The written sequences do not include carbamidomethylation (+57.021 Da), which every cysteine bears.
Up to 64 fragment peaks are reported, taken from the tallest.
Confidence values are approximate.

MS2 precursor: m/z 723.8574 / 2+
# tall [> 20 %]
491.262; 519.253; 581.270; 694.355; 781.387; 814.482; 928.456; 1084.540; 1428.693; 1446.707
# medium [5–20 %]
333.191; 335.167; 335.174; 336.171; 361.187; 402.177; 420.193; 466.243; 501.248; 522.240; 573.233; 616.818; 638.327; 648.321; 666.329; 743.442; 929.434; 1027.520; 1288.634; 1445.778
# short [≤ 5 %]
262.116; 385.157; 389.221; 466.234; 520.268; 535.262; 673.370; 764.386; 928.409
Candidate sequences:
1) SAGFGVFSLN(+0.98)GAYR (prob. 0.98)
Modified residues: deamidation on N10
Formula: C66H95N17O20
Calculated monoisotopic mass: 1445.6939 Da
Intensity explained: 73%
Bonds covered: 8 of 13
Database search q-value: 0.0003
Observed mass: 1445.700 Da
Order not fixed by the main ion series: S1-A2, G3-F4, G11-R14
Fragment annotation: 928.46 = y(8), 781.39 = y(7), 1084.54 = y(10), 581.27 = y(5), 1446.71 = p, 491.26 = a(6), 694.36 = y(6), 519.25 = b(6), 1288.63 = y(12), 1027.52 = y(9), 402.18 = b(5)-H2O, 501.25 = b(6)-H2O, 361.19 = int. GFGV, 466.24 = y(4), 420.19 = b(5), 648.32 = b(7)-H2O, 638.33 = a(7), 666.33 = b(7)

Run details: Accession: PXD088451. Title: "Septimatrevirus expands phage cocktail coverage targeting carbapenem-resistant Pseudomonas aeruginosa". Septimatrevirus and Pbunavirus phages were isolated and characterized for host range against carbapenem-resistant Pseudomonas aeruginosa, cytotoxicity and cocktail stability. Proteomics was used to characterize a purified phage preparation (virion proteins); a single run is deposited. Enzyme: trypsin. Tandem mass spectra were obtained on timsTOF HT.